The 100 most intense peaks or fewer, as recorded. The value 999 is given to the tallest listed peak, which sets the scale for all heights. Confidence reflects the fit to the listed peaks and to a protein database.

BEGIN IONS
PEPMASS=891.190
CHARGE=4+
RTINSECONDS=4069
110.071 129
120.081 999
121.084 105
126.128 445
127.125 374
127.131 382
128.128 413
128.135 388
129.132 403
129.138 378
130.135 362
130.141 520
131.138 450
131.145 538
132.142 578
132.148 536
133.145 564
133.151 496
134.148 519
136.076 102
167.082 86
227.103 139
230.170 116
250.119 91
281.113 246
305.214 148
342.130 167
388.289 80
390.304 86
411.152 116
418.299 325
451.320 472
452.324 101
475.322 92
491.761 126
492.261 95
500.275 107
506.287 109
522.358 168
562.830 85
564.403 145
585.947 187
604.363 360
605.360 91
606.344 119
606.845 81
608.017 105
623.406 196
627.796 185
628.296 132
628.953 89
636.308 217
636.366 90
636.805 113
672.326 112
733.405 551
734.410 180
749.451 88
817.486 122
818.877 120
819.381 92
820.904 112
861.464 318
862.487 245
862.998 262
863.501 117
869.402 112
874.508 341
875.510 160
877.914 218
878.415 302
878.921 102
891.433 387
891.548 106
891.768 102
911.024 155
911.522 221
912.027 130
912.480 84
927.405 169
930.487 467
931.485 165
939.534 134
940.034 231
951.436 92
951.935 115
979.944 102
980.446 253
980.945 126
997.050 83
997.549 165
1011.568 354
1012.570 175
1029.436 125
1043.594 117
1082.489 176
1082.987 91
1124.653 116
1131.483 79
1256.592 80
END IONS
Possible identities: {"(tmtpro)-IGEEQS(ph)PEDAEDGPPELLFIHGGHTAK(tmtpro)": 0.99}
Modified residues: a TMTpro tag on the N-terminus, phosphorylation on S6 and a TMTpro tag on K27 | Monoisotopic mass: 3560.7322 Da | Source protein: Histone-binding protein RBBP4 (RBBP4, Q09028) | Position in protein: 350-376 | Precursor neutral mass: 3560.731 Da
Peak labels: immonium F 120.081; reporter 132.142; reporter 133.145; b4 733.405; reporter 131.145; reporter 132.148; reporter 130.141; reporter 134.148; reporter 133.151; y1 451.320; b6-H3PO4 930.487; reporter 131.138; reporter 126.128; reporter 128.128; reporter 129.132; reporter 128.135; reporter 127.131; reporter 129.138; reporter 127.125; reporter 130.135; b3 604.363; y7 1011.568; y6 874.508; b1 418.299; b5 861.464; b24 3+ 980.446; y13 2+ 862.487; y15 2+ iso1 940.034; y14 2+ iso1 911.522; y3 623.406; b4 iso1 734.410; y7 iso1 1012.570; y2 522.358; internal PED 342.130; b6-H3PO4 iso1 931.485; y16 2+ iso1 997.549; y6 iso1 875.510; y14 2+ 911.024; whole tag 305.214; internal PE 227.103; y15 2+ 939.534; y14 2+ iso2 912.027; immonium H 110.071; y5 817.486; y8 1124.653; y7 2+ 506.287; immonium F iso1 121.084; y1 iso1 452.324; b2 475.322; y9 2+ 636.366; y11 2+ 749.451; a1 390.304; y8 2+ 562.830; y16 2+ 997.050

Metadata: Species of origin: Homo sapiens. Digested with trypsin. Acquisition: HCD on Orbitrap Exploris 480.